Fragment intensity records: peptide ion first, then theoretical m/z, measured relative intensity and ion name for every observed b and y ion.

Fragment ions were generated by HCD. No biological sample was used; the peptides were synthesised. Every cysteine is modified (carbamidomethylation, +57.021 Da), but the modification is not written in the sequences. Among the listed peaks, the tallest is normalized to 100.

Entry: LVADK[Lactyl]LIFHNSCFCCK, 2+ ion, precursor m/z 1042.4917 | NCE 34
mz:147.1128 ab:28 y1;
mz:213.1598 ab:100 b2;
mz:284.1969 ab:18 b3;
mz:399.2238 ab:32 b4;
mz:599.3399 ab:66 b5;
mz:712.4240 ab:40 b6;
mz:1109.6354 ab:18 b9;
mz:1223.6783 ab:10 b10

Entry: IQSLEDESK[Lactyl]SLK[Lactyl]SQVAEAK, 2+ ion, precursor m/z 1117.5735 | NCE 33
mz:147.1128 ab:41 y1;
mz:218.1499 ab:71 y2;
mz:242.1499 ab:100 b2;
mz:329.1819 ab:44 b3;
mz:418.2296 ab:84 y4;
mz:517.2980 ab:43 y5;
mz:732.3887 ab:93 y7;
mz:932.5048 ab:68 y8;
mz:1045.5887 ab:55 y9;
mz:1132.6208 ab:70 y10;
mz:1332.7369 ab:37 y11;
mz:1419.7689 ab:34 y12;
mz:1548.8115 ab:34 y13

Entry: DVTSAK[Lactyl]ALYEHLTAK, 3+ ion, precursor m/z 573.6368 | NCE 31
mz:147.1128 ab:96 y1;
mz:215.1026 ab:100 b2;
mz:218.1499 ab:28 y2;
mz:316.1503 ab:24 b3;
mz:319.1976 ab:28 y3;
mz:349.6952 ab:9 y6²⁺;
mz:431.2269 ab:29 y7²⁺;
mz:432.2816 ab:20 y4;
mz:474.2195 ab:16 b5;
mz:487.7689 ab:2 y8²⁺;
mz:523.2875 ab:17 y9²⁺;
mz:569.3406 ab:16 y5;
mz:623.3455 ab:33 y10²⁺;
mz:644.3144 ab:3 b11²⁺;
mz:658.8641 ab:9 y11²⁺;
mz:674.3356 ab:82 b6;
mz:698.3832 ab:41 y6;
mz:702.3801 ab:39 y12²⁺;
mz:752.9039 ab:44 y13²⁺;
mz:858.4567 ab:4 b8;
mz:861.4465 ab:81 y7;
mz:974.5306 ab:79 y8;
mz:1045.5676 ab:63 y9;
mz:1245.6837 ab:1 y10;
mz:1316.7208 ab:11 y11

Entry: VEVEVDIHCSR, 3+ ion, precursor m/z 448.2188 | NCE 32
mz:175.1190 ab:54 y1;
mz:229.1183 ab:100 b2;
mz:262.1510 ab:27 y2;
mz:280.1239 ab:17 y4²⁺;
mz:336.6660 ab:10 y5²⁺;
mz:394.1794 ab:11 y6²⁺;
mz:422.1816 ab:32 y3;
mz:443.7136 ab:28 y7²⁺;
mz:457.2293 ab:6 b4;
mz:508.2349 ab:15 y8²⁺;
mz:557.7691 ab:23 y9²⁺;
mz:559.2405 ab:57 y4;
mz:622.2904 ab:7 y10²⁺;
mz:672.3246 ab:22 y5;
mz:787.3516 ab:31 y6;
mz:886.4200 ab:24 y7;
mz:1015.4626 ab:11 y8

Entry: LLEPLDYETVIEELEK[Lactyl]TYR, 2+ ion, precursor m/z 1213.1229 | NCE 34
mz:175.1190 ab:41 y1;
mz:227.1754 ab:65 b2;
mz:639.3461 ab:38 y4;
mz:768.3887 ab:26 y5;
mz:881.4727 ab:34 y6;
mz:1010.5153 ab:33 y7;
mz:1139.5579 ab:74 y8;
mz:1252.6420 ab:100 y9;
mz:1351.7103 ab:43 y10;
mz:1452.7581 ab:58 y11;
mz:1744.8640 ab:30 y13

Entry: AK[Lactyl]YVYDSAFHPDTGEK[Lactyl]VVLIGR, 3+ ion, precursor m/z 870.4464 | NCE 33
mz:175.1190 ab:22 y1;
mz:232.1404 ab:7 y2;
mz:272.1605 ab:71 b2;
mz:345.2245 ab:6 y3;
mz:435.2238 ab:27 b3;
mz:458.3085 ab:4 y4;
mz:534.2922 ab:4 b4;
mz:557.3770 ab:7 y5;
mz:656.4454 ab:5 y6;
mz:678.3801 ab:3 y12²⁺;
mz:746.9095 ab:10 y13²⁺;
mz:856.5615 ab:4 y7;
mz:899.4783 ab:11 y16²⁺;
mz:956.9918 ab:6 y17²⁺;
mz:1038.5234 ab:20 y18²⁺;
mz:1042.6255 ab:5 y9;
mz:1088.0576 ab:13 y19²⁺;
mz:1143.6732 ab:15 y10;
mz:1169.5894 ab:34 y20²⁺;
mz:1258.7002 ab:10 y11;
mz:1355.7529 ab:100 y12;
mz:1492.8118 ab:12 y13;
mz:1639.8802 ab:5 y14